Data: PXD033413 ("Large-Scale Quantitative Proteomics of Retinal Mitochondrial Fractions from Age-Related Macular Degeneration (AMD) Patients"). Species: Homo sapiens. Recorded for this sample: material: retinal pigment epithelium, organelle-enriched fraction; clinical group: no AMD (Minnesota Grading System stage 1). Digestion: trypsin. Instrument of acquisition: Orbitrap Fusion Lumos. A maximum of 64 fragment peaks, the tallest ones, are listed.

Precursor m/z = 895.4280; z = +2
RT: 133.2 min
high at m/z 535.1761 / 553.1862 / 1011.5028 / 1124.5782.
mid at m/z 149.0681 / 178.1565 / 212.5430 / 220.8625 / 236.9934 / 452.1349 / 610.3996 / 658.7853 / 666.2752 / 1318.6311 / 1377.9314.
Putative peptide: C(cam)HGN(-nh3)TLLPQFLGMYR
Probability correct: 0.35
Other candidates: something unlisted, 0.65
Observed mass: 1788.841 Da
Peak annotations: 452.1349: b4; 535.1761: b5-18; 553.1862: b5; 666.2752: b6; 1011.5028: y8; 1124.5782: y9